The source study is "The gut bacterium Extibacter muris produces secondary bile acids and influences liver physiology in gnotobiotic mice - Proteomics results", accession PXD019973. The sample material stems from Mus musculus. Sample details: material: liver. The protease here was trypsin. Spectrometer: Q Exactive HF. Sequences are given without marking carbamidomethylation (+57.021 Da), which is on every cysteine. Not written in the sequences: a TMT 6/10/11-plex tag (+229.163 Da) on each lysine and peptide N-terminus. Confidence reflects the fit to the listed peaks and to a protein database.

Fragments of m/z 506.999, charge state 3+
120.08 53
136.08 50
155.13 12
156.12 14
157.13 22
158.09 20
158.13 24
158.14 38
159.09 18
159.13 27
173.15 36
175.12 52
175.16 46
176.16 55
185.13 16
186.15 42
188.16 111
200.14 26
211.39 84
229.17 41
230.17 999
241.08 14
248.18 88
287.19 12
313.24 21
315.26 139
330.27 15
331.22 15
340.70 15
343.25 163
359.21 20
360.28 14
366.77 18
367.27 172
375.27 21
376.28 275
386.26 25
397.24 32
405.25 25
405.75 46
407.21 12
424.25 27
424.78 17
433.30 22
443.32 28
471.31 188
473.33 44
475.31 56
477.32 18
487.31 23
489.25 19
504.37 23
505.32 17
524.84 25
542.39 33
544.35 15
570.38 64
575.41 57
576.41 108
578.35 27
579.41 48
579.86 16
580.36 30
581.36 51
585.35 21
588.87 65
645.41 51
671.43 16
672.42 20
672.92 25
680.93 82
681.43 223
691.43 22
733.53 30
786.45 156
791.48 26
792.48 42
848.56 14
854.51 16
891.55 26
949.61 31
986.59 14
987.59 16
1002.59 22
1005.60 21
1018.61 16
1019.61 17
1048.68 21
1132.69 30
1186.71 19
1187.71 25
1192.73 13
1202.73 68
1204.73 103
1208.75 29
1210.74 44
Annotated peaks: 230.17 is cleaved tag; 315.26 is a1; 343.25 is b1; 367.27 is y2²⁺; 376.28 is y1; 424.78 is y3²⁺; 443.32 is a2; 471.31 is b2; 475.31 is y4²⁺; 524.84 is y5²⁺; 542.39 is a3; 570.38 is b3; 579.86 is y6-H2O²⁺; 580.36 is y6-NH3²⁺; 588.87 is y6²⁺; 671.43 is b4; 733.53 is y2; 786.45 is b5; 848.56 is y3; 949.61 is y4; 1048.68 is y5
Candidates: {"LQVTDKK": 0.99}
PTMs: only the fixed ones | Elemental formula: C60[13C]12H126N13[15N]3O18 | Protein match: Leucine-rich repeat flightless-interacting protein 1 (Lrrfip1, Q3UZ39) | Position in protein: 594-600 | Order not fixed by the main ion series: none